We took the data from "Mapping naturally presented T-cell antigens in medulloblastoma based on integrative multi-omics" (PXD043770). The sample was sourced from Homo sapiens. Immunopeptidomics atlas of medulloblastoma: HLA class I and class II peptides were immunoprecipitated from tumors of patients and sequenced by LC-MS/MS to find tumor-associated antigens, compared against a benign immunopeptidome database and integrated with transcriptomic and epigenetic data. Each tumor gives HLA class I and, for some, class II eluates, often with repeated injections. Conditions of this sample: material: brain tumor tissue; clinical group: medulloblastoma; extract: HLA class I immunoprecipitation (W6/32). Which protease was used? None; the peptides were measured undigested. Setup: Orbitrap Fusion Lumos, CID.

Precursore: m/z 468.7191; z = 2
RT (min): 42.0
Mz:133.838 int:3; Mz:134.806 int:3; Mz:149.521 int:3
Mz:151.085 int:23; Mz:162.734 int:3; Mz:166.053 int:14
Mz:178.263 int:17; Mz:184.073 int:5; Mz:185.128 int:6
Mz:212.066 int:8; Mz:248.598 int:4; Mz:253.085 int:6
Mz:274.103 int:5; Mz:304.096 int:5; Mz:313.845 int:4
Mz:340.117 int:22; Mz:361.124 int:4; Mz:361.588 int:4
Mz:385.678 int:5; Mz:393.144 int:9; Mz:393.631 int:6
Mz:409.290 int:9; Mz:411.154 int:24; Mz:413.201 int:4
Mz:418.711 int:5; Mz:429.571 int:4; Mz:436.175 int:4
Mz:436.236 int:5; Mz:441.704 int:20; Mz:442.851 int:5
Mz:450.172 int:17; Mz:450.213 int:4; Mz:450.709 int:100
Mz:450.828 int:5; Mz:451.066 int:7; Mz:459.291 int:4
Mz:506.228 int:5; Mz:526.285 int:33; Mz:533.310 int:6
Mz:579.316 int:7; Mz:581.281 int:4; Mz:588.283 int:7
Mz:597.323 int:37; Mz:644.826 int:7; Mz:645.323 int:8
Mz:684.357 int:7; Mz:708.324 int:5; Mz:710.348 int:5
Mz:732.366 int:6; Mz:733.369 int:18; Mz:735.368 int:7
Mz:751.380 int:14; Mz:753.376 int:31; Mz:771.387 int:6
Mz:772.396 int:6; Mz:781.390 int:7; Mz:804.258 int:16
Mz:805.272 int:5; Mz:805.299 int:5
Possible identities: {"TPVDLASSM(ox)": "99%"}
Explained intensity: 33%; Backbone bonds with an ion: 5 of 8; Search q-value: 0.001; Protein match: AF4/FMR2 family member 4 (AFF4, Q9UHB7); Protein positions: 588-596; Organism: Homo sapiens; Observed mass: 935.424 Da
Peak assignments: 166.053 is y1; 253.085 is y2; 340.117 is y3; 411.154 is y4; 413.201 is b4; 526.285 is b5; 597.323 is b6; 684.357 is b7; 771.387 is b8; 393.144 is y4-18; 506.228 is y5-18; 579.316 is b6-18; 753.376 is b8-18